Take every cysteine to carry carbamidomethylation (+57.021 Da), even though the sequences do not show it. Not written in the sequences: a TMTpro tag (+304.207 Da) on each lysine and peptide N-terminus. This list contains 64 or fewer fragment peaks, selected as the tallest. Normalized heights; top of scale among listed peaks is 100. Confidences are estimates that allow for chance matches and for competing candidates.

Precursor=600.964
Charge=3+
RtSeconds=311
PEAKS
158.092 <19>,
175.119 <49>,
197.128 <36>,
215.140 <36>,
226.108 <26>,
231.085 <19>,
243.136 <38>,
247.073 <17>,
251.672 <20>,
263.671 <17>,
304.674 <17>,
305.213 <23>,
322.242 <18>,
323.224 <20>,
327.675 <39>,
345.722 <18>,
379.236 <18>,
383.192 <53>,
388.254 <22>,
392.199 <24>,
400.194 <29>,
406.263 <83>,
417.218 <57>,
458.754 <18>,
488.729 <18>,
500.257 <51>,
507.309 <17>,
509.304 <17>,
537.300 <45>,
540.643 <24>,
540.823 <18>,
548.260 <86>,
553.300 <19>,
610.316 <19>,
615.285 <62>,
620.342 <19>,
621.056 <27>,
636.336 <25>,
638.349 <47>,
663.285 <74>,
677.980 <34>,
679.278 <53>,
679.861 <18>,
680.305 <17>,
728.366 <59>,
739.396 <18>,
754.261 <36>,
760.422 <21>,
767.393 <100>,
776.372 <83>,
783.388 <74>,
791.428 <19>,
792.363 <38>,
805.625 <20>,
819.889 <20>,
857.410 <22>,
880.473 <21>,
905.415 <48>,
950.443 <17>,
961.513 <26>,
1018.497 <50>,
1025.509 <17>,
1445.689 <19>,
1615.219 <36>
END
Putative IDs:
1. TM(+15.99)TELEIDMNQR (prob. 99%)
Modified residues: oxidation on M2
Elemental formula: C67[13C]7H126N18[15N]2O27S2
Monoisotopic mass: 1799.8718 Da
Share of listed intensity explained: 35%
Cleavages seen: 9 of 11
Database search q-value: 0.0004
From protein: Ubiquitin carboxyl-terminal hydrolase 5 (USP5, P45974)
Species: Homo sapiens
Precursor neutral mass: 1799.870 Da
Order taken from the database: T3-E4, N10-Q11
Labelled peaks: y1 175.12 | y3 417.22 | y4 548.26 | y5 663.29 | y6 776.37 | y7 905.42 | y8 1018.50 | b1 406.26 | b2 553.30 | b4 783.39 | b6 1025.51 | y1-NH3 158.09 | y3-NH3 400.19 | b3-H2O 636.34 | b6-CH4SO 961.51 | intact tag 305.21

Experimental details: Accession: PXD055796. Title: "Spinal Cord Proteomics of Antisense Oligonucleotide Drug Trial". Origin (species): Homo sapiens. Sample details: run type: fraction series; material: spinal cord tissue; extract: high-pH reversed-phase peptide fraction; fraction: 57. The protease here was trypsin. Fragmentation: HCD; instrument: Orbitrap Astral.